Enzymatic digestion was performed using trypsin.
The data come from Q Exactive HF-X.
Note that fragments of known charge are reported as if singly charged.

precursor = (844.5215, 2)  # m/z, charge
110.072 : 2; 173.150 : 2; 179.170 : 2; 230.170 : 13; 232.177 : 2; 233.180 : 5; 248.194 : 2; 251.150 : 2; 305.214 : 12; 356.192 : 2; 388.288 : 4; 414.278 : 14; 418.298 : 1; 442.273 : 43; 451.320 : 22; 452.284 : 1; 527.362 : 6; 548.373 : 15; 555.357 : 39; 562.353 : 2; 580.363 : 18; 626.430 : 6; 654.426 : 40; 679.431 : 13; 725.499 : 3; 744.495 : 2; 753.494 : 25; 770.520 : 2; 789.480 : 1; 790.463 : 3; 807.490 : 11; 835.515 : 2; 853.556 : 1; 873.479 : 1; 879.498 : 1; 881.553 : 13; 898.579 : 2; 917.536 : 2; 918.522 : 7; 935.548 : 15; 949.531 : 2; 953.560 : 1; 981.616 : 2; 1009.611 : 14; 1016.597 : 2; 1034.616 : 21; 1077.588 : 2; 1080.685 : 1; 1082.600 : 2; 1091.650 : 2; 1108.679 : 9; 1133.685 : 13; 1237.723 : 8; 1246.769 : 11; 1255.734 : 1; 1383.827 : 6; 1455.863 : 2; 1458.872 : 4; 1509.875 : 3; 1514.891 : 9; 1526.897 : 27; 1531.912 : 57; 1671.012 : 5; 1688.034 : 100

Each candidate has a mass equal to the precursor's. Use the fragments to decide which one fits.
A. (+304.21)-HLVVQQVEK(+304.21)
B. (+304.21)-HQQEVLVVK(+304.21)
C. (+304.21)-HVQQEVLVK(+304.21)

A.

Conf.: 99%
Peak annotations: 110.072 imm H; 305.214 intact tag; 356.192 int VQQ; 414.278 a(1)+; 442.273 b(1)+; 451.320 y(1)+; 527.362 a(2)+; 555.357 b(2)+; 562.353 y(2)-H2O+; 580.363 y(2)+; 626.430 a(3)+; 654.426 b(3)+; 679.431 y(3)+; 725.499 a(4)+; 753.494 b(4)+; 789.480 y(4)-H2O+; 790.463 y(4)-NH3+; 807.490 y(4)+; 835.515 parent-H2O++; 853.556 a(5)+; 881.553 b(5)+; 917.536 y(5)-H2O+; 918.522 y(5)-NH3+; 935.548 y(5)+; 981.616 a(6)+; 1009.611 b(6)+; 1016.597 y(6)-H2O+; 1034.616 y(6)+; 1080.685 a(7)+; 1091.650 b(7)-NH3+; 1108.679 b(7)+; 1133.685 y(7)+; 1237.723 b(8)+; 1246.769 y(8)+; 1688.034 parent+